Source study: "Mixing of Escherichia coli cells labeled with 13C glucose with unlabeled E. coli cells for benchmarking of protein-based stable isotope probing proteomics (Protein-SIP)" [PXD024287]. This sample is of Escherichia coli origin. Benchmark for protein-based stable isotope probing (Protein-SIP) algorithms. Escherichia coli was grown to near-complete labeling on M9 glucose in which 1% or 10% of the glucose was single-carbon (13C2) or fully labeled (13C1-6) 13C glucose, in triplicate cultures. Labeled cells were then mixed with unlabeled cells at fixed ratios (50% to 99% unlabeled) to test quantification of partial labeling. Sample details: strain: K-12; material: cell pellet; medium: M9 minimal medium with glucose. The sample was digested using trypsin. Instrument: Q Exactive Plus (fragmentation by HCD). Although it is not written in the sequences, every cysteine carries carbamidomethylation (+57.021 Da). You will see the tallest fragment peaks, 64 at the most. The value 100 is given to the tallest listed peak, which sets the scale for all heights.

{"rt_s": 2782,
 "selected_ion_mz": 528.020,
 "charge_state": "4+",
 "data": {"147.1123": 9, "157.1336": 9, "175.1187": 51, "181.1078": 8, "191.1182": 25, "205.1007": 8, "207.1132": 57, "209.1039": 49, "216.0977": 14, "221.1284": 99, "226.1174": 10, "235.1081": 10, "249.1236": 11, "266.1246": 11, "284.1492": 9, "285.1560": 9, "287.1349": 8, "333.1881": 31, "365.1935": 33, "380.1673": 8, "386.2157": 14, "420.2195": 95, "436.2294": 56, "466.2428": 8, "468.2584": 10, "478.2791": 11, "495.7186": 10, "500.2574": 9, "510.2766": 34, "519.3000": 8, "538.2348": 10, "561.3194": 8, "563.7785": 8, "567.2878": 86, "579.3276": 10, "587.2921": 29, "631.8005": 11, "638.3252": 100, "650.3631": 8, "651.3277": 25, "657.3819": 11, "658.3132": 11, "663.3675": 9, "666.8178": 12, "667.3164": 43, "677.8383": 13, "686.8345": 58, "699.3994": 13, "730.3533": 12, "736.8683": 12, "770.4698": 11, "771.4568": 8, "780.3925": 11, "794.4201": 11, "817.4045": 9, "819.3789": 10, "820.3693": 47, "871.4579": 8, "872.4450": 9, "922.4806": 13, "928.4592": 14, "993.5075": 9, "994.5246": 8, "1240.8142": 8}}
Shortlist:
1. AHGVITASAGNHAQGVAFSSAR	99%
PTMs: none
Formula: C89H141N31O29
Calculated monoisotopic mass: 2108.0511 Da
Explained intensity: 55%
Source protein: L-threonine dehydratase biosynthetic IlvA (ilvA, P04968)
Observed mass: 2108.051 Da
Order not fixed by the main ion series: A1-H2, S8-A9, G10-H12, S20-A21
Annotated peaks: 175.1187 is y1, 333.1881 is y3, 420.2195 is y4, 567.2878 is y5, 284.1492 is y5++, 638.3252 is y6, 794.4201 is y8, 922.4806 is y9, 993.5075 is y10, 651.3277 is y13++, 730.3533 is y15++, 209.1039 is b2, 266.1246 is b3, 365.1935 is b4, 478.2791 is b5, 579.3276 is b6, 650.3631 is b7, 686.8345 is b15++, 561.3194 is b6-H2O, 677.8383 is b15-H2O++, 181.1078 is a2, 207.1132 is internal FS-CO, 216.0977 is internal SAG, 235.1081 is internal FS, 285.1560 is internal QGV, 287.1349 is internal ASAG, 380.1673 is internal AGNH